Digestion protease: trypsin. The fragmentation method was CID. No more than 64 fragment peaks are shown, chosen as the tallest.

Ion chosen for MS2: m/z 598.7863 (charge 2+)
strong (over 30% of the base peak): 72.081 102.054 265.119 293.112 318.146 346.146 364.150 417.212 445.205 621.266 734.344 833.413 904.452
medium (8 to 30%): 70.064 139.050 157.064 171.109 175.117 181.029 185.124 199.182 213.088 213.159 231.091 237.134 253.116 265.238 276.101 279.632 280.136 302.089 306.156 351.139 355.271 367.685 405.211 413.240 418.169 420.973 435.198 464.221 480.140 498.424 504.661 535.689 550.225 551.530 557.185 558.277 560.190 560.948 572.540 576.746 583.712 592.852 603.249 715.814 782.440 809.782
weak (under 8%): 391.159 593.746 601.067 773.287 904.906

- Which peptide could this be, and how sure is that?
  EYAVLADEMR, 99%

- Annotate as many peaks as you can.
  734.344 y6; 621.266 y5; 265.119 a2; 72.081 imm(V); 417.212 y7²⁺; 364.150 b3; 293.112 b2; 904.452 y8; 102.054 a1; 346.146 b3-H2O; 445.205 b4-H2O; 833.413 y7; 367.685 y6²⁺; 435.198 y3; 550.225 y4; 175.117 y1; 603.249 y5-H2O; 306.156 y2; 418.169 y3-NH3; 213.159 int VL

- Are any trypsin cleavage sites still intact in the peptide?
  No.

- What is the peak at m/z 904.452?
  Peak at m/z 904.452, assigned y8: the last 8 residues (AVLADEMR), charge 1+.

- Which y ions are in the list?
  y1, y2, y3, y4, y5, y6, y7 and y8.

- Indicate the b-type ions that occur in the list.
  b2 and b3.